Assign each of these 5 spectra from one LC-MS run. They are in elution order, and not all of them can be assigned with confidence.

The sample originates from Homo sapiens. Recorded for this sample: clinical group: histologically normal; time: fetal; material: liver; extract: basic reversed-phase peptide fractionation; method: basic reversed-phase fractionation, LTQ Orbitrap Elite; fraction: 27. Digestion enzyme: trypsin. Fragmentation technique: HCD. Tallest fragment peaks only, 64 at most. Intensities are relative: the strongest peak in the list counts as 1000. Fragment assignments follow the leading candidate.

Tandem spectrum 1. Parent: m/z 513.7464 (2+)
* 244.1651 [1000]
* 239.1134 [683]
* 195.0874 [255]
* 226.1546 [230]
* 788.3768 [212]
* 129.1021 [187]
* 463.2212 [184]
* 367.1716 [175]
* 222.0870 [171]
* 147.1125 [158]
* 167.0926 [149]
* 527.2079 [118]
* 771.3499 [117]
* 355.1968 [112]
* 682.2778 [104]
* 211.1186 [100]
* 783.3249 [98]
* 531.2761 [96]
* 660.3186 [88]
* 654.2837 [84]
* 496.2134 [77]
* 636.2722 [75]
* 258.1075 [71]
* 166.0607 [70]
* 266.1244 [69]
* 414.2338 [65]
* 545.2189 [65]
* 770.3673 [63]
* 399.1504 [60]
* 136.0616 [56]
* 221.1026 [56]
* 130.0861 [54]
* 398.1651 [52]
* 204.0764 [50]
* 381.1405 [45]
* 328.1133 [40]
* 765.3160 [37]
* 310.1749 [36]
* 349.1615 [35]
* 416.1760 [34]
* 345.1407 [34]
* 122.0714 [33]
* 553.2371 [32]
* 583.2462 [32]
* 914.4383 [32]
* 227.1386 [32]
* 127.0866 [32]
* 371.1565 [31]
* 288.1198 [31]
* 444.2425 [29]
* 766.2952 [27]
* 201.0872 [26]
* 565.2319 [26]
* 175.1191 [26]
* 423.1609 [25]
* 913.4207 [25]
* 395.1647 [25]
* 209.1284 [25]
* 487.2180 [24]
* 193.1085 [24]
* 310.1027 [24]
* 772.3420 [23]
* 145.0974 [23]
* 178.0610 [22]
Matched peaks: 147.11 [y1 +K], 244.17 [y2 +P], 444.24 [y4 +AE], 531.28 [y5 +S], 660.32 [y6 +E], 788.38 [y7 +Q], 463.22 [y8^2 +H], 239.11 [b2 +TH], 367.17 [b3 +Q], 496.21 [b4 +E], 583.25 [b5 +S], 654.28 [b6 +A], 783.32 [b7 +E], 129.10 [y1-18], 130.09 [y1-17], 226.15 [y2-18], 227.14 [y2-17], 355.20 [y3-18], 770.37 [y7-18], 771.35 [y7-17], 221.10 [b2-18], 349.16 [b3-18], 565.23 [b5-18], 636.27 [b6-18], 765.32 [b7-18], 766.30 [b7-17], 211.12 [a2], 201.09 [AE internal], 258.11 [QE internal], 266.12 [HQ internal], 288.12 [ESA internal], 345.14 [QES internal], 395.16 [HQE internal], 416.18 [QESA internal]
Sequence: THQESAEPK, near certain
Share of listed intensity explained: 71% | Backbone bonds with an ion: 8 of 8 | Taxon: Homo sapiens | Order taken from the database: none

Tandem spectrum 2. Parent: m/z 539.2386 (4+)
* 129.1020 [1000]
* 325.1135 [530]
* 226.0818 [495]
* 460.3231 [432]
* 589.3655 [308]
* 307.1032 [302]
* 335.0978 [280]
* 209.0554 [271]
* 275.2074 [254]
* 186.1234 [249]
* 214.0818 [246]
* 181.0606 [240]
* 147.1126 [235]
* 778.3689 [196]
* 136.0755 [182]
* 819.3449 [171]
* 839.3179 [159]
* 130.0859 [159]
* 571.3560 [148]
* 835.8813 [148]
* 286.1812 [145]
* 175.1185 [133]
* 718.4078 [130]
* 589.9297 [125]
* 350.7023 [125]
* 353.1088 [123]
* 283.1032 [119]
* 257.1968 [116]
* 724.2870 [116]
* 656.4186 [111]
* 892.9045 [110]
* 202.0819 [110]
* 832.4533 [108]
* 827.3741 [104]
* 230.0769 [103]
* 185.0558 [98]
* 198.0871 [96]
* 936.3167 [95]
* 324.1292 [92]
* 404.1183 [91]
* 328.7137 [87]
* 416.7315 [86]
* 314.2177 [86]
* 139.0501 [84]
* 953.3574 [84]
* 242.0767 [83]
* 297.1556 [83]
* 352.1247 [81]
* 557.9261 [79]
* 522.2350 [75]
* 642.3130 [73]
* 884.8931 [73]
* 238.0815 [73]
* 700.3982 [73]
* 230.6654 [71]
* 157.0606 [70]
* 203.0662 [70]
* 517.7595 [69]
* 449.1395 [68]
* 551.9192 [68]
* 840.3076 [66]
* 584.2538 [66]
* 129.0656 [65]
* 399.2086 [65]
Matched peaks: 147.11 [y1 +K], 275.21 [y2 +K], 460.32 [y4 +GK], 230.67 [y4^2], 589.37 [y5 +E], 718.41 [y6 +E], 832.45 [y7 +N], 416.73 [y7^2], 517.76 [y9^2 +SD], 778.37 [y13^2], 835.88 [y14^2 +D], 892.90 [y15^2 +N], 226.08 [b2 +[Gln->pyro-Glu]-QN], 283.10 [b3 +G], 129.10 [y1-18], 130.09 [y1-17], 257.20 [y2-18], 571.36 [y5-18], 286.18 [y5-18^2], 700.40 [y6-18], 350.70 [y6-18^2], 827.37 [y14-17^2], 209.06 [b2-17], 352.12 [b4-18], 353.11 [b4-17], 198.09 [a2], 185.06 [DS-18 internal], 186.12 [GK internal], 202.08 [SN internal], 203.07 [DS internal], 230.08 [ND internal], 314.22 [GKK internal], 136.08 [immonium Y]
Sequence: [Gln->pyro-Glu]-QNGSNDSDRYSDNEEGKKK, near certain
Share of listed intensity explained: 61% | Backbone bonds with an ion: 12 of 18 | Taxon: Homo sapiens | Order taken from the database: Q1-N2, S7-Y10, S11-D12, G16-K17

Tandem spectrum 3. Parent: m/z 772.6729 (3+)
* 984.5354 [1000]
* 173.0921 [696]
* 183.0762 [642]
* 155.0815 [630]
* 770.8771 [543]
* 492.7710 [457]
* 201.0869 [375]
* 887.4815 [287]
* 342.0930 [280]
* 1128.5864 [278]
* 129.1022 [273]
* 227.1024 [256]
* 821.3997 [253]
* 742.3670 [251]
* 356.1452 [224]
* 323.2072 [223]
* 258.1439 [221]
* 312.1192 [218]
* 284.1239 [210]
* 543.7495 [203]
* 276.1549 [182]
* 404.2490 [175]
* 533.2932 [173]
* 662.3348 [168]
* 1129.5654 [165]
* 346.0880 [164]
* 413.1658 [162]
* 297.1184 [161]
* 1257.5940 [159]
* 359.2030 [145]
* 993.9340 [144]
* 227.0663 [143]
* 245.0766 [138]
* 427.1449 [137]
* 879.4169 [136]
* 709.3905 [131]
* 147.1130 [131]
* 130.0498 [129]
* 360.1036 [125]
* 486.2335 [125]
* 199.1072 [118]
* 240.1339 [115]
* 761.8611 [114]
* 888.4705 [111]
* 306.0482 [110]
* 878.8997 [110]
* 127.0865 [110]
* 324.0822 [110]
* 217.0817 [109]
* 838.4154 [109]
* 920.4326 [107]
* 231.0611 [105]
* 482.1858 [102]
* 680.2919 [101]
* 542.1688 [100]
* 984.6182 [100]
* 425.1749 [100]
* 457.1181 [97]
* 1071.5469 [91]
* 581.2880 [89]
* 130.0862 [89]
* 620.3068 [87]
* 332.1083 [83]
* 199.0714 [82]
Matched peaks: 147.11 [y1 +K], 276.15 [y2 +E], 404.25 [y3 +K], 533.29 [y4 +E], 662.33 [y5 +E], 887.48 [y7 +PK], 984.54 [y8 +P], 492.77 [y8^2], 1128.59 [y10 +GS], 742.37 [y13^2 +PEE], 770.88 [y14^2 +G], 821.40 [y15^2 +T], 993.93 [y18^2 +DDD], 201.09 [b2 +EA], 129.10 [y1-18], 130.09 [y1-17], 258.14 [y2-18], 183.08 [b2-18], 312.12 [b3-18], 427.14 [b4-18], 542.17 [b5-18], 173.09 [a2], 127.09 [GP-28 internal], 155.08 [GP internal], 199.07 [DT-18 internal], 199.11 [PE-28 internal], 217.08 [DT internal], 227.07 [ED-18 internal], 227.10 [PE internal], 231.06 [DD internal], 245.08 [ED internal], 284.12 [GPE internal], 323.21 [PPK internal], 332.11 [DDT internal], 342.09 [EDD-18 internal], 346.09 [DDD internal], 356.15 [PEE internal], 360.10 [EDD internal], 413.17 [GPEE internal], 581.29 [PPKEE internal], 709.39 [PPKEEK internal]
Sequence: EAEDDDTGPEEGSPPKEEKEK, near certain
Share of listed intensity explained: 79% | Backbone bonds with an ion: 13 of 20 | Taxon: Homo sapiens | Order taken from the database: E1-A2, P9-E11, G12-S13, P15-K16

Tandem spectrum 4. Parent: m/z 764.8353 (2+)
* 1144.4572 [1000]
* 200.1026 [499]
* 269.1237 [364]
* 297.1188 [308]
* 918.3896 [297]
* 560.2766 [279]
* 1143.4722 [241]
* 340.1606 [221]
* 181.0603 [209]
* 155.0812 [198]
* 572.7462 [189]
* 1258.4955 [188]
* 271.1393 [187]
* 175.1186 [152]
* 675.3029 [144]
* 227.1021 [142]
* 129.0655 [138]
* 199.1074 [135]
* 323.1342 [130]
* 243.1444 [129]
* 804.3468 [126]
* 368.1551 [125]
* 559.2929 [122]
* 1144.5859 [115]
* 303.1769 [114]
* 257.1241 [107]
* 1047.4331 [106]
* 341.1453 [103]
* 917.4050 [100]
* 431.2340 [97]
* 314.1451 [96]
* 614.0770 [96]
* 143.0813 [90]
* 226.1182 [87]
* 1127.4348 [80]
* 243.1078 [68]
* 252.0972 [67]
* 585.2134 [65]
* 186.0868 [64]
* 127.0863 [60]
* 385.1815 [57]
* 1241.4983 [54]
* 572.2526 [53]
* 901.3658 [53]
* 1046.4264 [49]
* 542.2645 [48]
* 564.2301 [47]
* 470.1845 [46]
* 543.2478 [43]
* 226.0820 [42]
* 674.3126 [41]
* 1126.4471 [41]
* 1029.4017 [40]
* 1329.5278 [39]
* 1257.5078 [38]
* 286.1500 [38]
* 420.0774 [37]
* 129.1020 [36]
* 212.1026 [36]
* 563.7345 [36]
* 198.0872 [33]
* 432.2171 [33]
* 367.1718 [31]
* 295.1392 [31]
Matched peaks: 175.12 [y1 +R], 303.18 [y2 +Q], 432.22 [y3 +Q[Deamidated]], 560.28 [y4 +Q], 675.30 [y5 +D], 804.35 [y6 +E], 918.39 [y7 +N], 1047.43 [y8 +E], 572.75 [y9^2 +P], 129.07 [b2 +GA], 200.10 [b3 +A], 271.14 [b4 +A], 385.18 [b5 +N], 286.15 [y2-17], 542.26 [y4-18], 543.25 [y4-17], 901.37 [y7-17], 563.73 [y9-18^2], 564.23 [y9-17^2], 1241.50 [y10-17], 367.17 [b5-18], 368.16 [b5-17], 243.14 [a4], 257.12 [AAN internal], 323.13 [NPE-18 internal], 341.15 [NPE internal], 470.18 [PENE internal], 585.21 [PENED internal]
Sequence: GAAANPENEDQQ[Deamidated]QR, toss-up; GAAANPENEDQ[Deamidated]QQR, toss-up
Too few site-determining ions to place the modification firmly.
Taxon: Homo sapiens

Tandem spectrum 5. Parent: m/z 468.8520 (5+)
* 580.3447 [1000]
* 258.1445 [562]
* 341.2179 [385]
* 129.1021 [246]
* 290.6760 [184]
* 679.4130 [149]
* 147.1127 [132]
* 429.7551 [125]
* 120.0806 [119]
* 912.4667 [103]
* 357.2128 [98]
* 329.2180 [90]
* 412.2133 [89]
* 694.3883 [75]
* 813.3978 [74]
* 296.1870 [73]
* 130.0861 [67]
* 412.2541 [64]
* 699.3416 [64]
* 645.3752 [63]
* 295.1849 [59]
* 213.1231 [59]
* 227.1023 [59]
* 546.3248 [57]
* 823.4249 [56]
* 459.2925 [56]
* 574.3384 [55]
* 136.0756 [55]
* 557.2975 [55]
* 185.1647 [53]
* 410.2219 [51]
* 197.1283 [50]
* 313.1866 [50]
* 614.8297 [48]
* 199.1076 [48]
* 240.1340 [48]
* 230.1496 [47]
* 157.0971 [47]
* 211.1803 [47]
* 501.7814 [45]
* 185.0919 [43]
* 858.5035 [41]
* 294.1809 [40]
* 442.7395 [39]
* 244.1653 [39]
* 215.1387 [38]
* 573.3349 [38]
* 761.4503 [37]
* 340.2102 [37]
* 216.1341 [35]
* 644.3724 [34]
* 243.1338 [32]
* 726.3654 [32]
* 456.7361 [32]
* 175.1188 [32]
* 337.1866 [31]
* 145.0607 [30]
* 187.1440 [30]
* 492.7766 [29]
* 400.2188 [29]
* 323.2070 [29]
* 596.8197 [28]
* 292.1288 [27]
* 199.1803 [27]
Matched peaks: 147.11 [y1 +K], 459.29 [y4 +PSK], 230.15 [y4^2], 546.32 [y5 +S], 761.45 [y7 +SK], 858.50 [y8 +P], 429.76 [y8^2], 501.78 [y10^2 +GS], 614.83 [y12^2 +PE], 410.22 [y12^3], 185.09 [b2 +SP], 813.40 [b7], 912.47 [b8 +V], 456.74 [b8^2], 129.10 [y1-18], 130.09 [y1-17], 492.78 [y10-18^2], 557.30 [y11-18^2], 157.10 [a2]
Sequence: SPEKIEEVLSPEGSPSKSPSKK, very likely
Share of listed intensity explained: 24% | Backbone bonds with an ion: 10 of 21 | Taxon: Homo sapiens | Order taken from the database: S1-P2, E3-E7, L9-S10, P11-E12, G13-S14, S16-K17, P19-K21